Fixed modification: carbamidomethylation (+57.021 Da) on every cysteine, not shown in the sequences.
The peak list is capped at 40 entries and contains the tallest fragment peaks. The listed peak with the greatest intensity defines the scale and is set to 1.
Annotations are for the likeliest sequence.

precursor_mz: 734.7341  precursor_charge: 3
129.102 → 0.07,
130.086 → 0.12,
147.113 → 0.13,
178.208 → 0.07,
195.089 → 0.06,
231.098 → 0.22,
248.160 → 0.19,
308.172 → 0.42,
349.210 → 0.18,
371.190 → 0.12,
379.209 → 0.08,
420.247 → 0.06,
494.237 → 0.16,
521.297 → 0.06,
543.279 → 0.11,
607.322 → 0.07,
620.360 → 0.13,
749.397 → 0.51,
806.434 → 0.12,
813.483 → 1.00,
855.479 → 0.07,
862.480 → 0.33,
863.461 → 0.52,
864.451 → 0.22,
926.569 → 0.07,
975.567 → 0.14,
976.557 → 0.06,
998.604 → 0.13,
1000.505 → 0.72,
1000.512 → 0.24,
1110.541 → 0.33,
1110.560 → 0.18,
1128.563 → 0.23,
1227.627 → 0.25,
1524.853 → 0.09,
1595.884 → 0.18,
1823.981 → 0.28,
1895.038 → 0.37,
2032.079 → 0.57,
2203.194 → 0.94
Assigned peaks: 129.10 (y(1)-H2O); 130.09 (y(1)-NH3); 147.11 (y(1)); 195.09 (internal GH); 248.16 (y(2)); 308.17 (b(3)); 349.21 (y(3)); 379.21 (b(4)); 420.25 (y(4)); 494.24 (b(5)); 521.30 (y(5)); 607.32 (b(6)); 620.36 (y(6)); 749.40 (b(8)); 806.43 (y(8)); 862.48 (b(9)); 863.46 (y(9)); 975.57 (b(10)); 1000.51 (y(10)); 1110.56 (y(11)-H2O); 1128.56 (y(11)); 1227.63 (y(12)); 1524.85 (y(15)); 1595.88 (y(16)); 1823.98 (y(18)); 1895.04 (y(19)); 2032.08 (y(20))
Sequence: IGHADIAALLVQHGADVTATTK [secure]
Precursor error: +0.0 ppm
Intensity explained: 63%
Bond coverage: 19 of 21
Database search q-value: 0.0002
Source protein: Ankyrin-1-like isoform X1 (LOC113497879, A0A7E5VYS0)
Residues: 505-526
Taxon: Trichoplusia ni
Order not shown by the fragments: I1-G2, A15-D16

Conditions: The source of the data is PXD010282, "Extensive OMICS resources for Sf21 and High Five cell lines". Species in the dataset: Spodoptera frugiperda and Trichoplusia ni. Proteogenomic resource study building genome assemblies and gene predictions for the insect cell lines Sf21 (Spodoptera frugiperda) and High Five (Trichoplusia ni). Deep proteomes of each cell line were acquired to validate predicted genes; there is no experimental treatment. Experimental condition: strain: High Five; material: cells; extract: tryptic peptides, high pH reversed-phase prefractionated; method: MaxQuant Andromeda peak list, HCD FTMS. Proteins were proteolysed with trypsin. Peaks come from MaxQuant's processed lists, in which most multiply charged fragments are given as 1+.